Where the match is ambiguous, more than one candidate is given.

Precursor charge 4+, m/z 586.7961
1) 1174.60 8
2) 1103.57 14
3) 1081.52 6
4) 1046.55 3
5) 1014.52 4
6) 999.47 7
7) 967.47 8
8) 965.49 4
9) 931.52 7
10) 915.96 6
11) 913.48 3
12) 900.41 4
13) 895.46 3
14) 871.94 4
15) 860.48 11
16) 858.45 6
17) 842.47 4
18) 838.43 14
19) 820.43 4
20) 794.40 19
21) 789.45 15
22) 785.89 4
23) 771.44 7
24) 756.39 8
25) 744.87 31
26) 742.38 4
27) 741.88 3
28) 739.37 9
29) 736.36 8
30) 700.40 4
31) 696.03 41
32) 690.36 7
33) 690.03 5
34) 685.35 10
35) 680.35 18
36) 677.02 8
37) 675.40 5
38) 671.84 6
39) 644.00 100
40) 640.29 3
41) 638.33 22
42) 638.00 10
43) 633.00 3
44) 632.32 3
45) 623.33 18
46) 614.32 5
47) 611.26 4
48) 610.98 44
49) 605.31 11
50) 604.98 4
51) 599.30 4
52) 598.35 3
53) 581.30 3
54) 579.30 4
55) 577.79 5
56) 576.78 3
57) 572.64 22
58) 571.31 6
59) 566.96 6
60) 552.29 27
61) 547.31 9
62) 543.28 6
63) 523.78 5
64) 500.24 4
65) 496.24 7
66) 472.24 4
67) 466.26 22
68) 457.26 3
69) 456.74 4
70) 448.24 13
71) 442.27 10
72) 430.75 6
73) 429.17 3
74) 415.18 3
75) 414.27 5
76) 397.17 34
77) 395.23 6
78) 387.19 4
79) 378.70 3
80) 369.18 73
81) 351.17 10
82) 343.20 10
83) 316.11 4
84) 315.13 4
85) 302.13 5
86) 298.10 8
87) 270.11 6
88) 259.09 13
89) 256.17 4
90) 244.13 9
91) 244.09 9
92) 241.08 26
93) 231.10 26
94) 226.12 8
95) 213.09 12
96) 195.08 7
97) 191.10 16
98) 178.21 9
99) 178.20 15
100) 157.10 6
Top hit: EEGVVDKVENAAGDAANKVKETA (confident, 99%)
Error: -0.0 ppm | Matched intensity: 69% | Bonds covered: 19 of 22 | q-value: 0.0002 | Precursor neutral mass: 2343.155 Da
Peak assignments:
| m/z | ion |
|---|---|
| 157.10 | int. GV |
| 191.10 | y2 |
| 231.10 | a2 |
| 241.08 | b2-H2O |
| 244.09 | int. EN |
| 244.13 | int. DK |
| 256.17 | int. GVV |
| 259.09 | b2 |
| 298.10 | b3-H2O |
| 302.13 | y3-H2O |
| 315.13 | int. ENA |
| 316.11 | b3 |
| 343.20 | int. VDK |
| 387.19 | a4 |
| 395.23 | y7 2+ |
| 397.17 | b4-H2O |
| 415.18 | b4 |
| 430.75 | y8 2+ |
| 442.27 | int. VVDK |
| 448.24 | y4 |
| 457.26 | y9-H2O 2+ |
| 466.26 | y9 2+ |
| 472.24 | int. DKVE |
| 496.24 | b5-H2O |
| 523.78 | y10 2+ |
| 543.28 | y11-H2O 2+ |
| 547.31 | y5 |
| 552.29 | y11 2+ |
| 572.64 | y17 3+ |
| 576.78 | b11-H2O 2+ |
| 610.98 | y18 3+ |
| 611.26 | b6-H2O |
| 614.32 | y13-H2O 2+ |
| 623.33 | y13 2+ |
| 644.00 | y19 3+ |
| 671.84 | y14-NH3 2+ |
| 675.40 | y6 |
| 677.02 | y20 3+ |
| 680.35 | y14 2+ |
| 696.03 | y21 3+ |
| 744.87 | y15 2+ |
| 771.44 | y7-H2O |
| 785.89 | y16-NH3 2+ |
| 789.45 | y7 |
| 794.40 | y16 2+ |
| 838.43 | b8-H2O |
| 842.47 | y8-H2O |
| 858.45 | y17 2+ |
| 860.48 | y8 |
| 915.96 | y18 2+ |
| 931.52 | y9 |
| 965.49 | y19 2+ |
| 967.47 | b9-H2O |
| 1046.55 | y10 |
| 1081.52 | b10-H2O |
| 1103.57 | y11 |
| 1174.60 | y12 |

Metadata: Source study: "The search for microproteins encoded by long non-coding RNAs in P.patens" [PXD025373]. The sample was prepared from Physcomitrium patens. Peptidomic mass spectrometry of the moss Physcomitrella patens was used to validate translation of small open reading frames predicted in long non-coding RNAs. Endogenous peptide extraction as described previously; LC-MS/MS on a Q Exactive HF. Sample details: material: gametophore; extract: endogenous peptides. No protease was used to prepare these peptides. Which instrument and fragmentation? Q Exactive HF and HCD.